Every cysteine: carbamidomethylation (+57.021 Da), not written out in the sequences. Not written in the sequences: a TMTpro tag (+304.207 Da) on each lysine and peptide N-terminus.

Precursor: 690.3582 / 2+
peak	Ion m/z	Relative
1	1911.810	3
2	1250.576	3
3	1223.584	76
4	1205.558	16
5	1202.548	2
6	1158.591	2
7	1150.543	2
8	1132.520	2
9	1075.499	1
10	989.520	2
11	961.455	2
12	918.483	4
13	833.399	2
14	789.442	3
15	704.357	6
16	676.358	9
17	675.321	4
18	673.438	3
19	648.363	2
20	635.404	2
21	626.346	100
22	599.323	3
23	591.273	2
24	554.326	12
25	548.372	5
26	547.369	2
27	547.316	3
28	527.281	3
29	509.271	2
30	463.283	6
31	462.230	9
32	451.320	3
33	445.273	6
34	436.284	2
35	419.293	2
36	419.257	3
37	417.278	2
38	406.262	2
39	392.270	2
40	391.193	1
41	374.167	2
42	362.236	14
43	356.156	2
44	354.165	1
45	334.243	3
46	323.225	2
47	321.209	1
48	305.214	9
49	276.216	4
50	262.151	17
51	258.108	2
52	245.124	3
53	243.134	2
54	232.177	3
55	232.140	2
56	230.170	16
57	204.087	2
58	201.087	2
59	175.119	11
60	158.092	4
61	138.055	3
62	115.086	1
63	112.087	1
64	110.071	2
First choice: NQELEAESR (99%)
Modified residues: only the fixed ones | Chemical formula: C50[13C]7H95N15[15N]2O22 | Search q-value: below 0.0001 | From protein: Protein CASP (Cux1, P70403) | Protein's organism: Mus musculus
Fragment annotation: 112.09 (R-NH3 immonium), 158.09 (y1-NH3), 175.12 (y1), 245.12 (y2-NH3), 262.15 (y2), 305.21 (intact tag), 374.17 (y3-NH3), 391.19 (y3), 419.26 (b1), 462.23 (y4), 547.32 (b2), 591.27 (y5), 648.36 (a3), 676.36 (b3), 704.36 (y6), 789.44 (b4), 833.40 (y7), 918.48 (b5), 961.46 (y8), 989.52 (b6)

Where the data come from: Taxonomy: Mus musculus. The sample: material: chondrocytes; extract: total protein (unenriched); fraction: 06. Protease for the digest: trypsin. Spectra from Orbitrap Fusion Lumos.